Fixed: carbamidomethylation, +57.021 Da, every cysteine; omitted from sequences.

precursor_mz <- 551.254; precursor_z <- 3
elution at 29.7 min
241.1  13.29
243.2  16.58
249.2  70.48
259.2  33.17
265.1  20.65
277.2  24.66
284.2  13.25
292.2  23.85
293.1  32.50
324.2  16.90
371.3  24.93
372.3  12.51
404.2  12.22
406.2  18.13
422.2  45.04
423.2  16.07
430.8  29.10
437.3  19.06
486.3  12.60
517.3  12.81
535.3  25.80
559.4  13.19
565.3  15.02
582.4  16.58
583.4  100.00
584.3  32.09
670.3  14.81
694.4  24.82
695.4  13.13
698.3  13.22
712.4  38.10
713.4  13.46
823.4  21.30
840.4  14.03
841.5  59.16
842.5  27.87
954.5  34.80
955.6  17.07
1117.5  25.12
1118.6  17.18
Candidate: LYEEYLEEPN(+0.98)SHK (0.95)
Molecular formula: C74H106N16O27 | Monoisotopic mass: 1650.7413 Da | Bond coverage: 10 of 12 | Precursor neutral mass: 1650.740 Da | Residues whose order the peaks leave open: L1-Y2, H12-K13
Fragment ions: a2 249.2, b2-H2O 259.2, b2 277.2, y2 284.2, y5^2+ 292.2, y3 371.3, b3 406.2, y4 486.3, b4-H2O 517.3, b4 535.3, y9^2+ 559.4, y5-H2O 565.3, y5 583.4, y5 M+1 584.3, a5 670.3, y6-H2O 694.4, y6-H2O M+1 695.4, b5 698.3, y6 712.4, y6 M+1 713.4, y7-H2O 823.4, y7 841.5, y7 M+1 842.5, y8 954.5, y8 M+1 955.6, y9 1117.5, y9 M+1 1118.6

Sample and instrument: The digestion used trypsin. Mass spectrometer Orbitrap Fusion Lumos, fragmentation HCD. Low-resolution MS/MS; allow 0.5 m/z on fragment masses.